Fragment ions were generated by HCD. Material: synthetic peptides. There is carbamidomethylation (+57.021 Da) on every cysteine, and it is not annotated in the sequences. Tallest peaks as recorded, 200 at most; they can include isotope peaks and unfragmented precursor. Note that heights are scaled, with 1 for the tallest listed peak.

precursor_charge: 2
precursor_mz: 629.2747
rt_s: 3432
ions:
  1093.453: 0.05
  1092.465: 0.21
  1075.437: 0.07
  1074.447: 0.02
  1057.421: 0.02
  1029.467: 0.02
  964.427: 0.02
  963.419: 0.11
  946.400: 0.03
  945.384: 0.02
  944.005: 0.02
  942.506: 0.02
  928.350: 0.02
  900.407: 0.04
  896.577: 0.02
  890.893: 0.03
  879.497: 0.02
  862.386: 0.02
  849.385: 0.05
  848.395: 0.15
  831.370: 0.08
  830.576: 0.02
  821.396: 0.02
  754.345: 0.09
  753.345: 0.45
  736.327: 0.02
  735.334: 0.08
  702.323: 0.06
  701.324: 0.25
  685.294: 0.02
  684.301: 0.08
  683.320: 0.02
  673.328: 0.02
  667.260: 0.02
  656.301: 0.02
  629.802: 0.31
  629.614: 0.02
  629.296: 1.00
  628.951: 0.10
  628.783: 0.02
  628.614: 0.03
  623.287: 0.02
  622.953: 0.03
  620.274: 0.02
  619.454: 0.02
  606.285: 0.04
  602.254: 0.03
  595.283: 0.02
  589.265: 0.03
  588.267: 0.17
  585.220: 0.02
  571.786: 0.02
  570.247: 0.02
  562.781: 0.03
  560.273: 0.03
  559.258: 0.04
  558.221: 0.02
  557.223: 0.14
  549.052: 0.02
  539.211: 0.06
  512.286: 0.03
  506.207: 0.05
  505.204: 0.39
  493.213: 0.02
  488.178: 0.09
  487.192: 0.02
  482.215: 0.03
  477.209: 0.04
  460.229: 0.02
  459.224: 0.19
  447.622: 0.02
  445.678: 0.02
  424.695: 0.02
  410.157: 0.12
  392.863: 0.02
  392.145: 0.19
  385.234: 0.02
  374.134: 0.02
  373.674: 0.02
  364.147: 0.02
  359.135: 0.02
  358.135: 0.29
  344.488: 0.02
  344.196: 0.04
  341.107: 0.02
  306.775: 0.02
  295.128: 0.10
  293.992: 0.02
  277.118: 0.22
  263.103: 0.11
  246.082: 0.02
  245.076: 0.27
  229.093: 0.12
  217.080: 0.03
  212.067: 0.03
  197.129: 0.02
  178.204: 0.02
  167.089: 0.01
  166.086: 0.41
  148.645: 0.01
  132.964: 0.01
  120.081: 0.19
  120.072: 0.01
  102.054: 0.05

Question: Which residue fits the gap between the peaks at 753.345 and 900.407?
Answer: The difference is 147.062, which corresponds to phenylalanine (F), residue mass 147.068.

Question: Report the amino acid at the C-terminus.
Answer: F, that is, phenylalanine.

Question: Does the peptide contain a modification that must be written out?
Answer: Nope.

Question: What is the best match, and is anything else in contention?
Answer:
1. NNEFPVFDEF - almost certain

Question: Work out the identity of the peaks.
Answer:
- imm E, 102.05
- imm F, 120.08
- y_1, 166.09
- y_1 M+1, 167.09
- internal-PV, 197.13
- b_2-NH3, 212.07
- internal-DE-CO, 217.08
- b_2, 229.09
- internal-DE, 245.08
- internal-DE M+1, 246.08
- internal-FD, 263.10
- y_2-H2O, 277.12
- y_2, 295.13
- b_3-NH3, 341.11
- internal-FPV, 344.20
- b_3, 358.14
- b_3 M+1, 359.14
- y_3-H2O, 392.15
- y_3, 410.16
- internal-PVFD, 459.22
- internal-PVFD M+1, 460.23
- a_4, 477.21
- b_4-H2O, 487.19
- b_4-NH3, 488.18
- b_4, 505.20
- b_4 M+1, 506.21
- y_4-H2O, 539.21
- y_4, 557.22
- internal-PVFDE, 588.27
- internal-PVFDE M+1, 589.27
- b_5, 602.25
- p-H2O++, 620.27
- a_6, 673.33
- b_6-H2O, 683.32
- b_6-NH3, 684.30
- b_6, 701.32
- b_6 M+1, 702.32
- y_6-H2O, 735.33
- y_6, 753.35
- y_6 M+1, 754.35
- b_7-NH3, 831.37
- b_7, 848.40
- y_7, 900.41
- b_8-NH3, 946.40
- b_8, 963.42
- b_8 M+1, 964.43
- b_9-H2O, 1074.45
- b_9-NH3, 1075.44
- b_9, 1092.47

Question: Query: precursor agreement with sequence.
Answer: Compared with the calculated m/z (629.2748), the error amounts to -0.1 ppm.

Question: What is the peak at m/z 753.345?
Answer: The peak at m/z 753.345 is the ion y_6, which here means the last 6 residues (PVFDEF), charge 1+.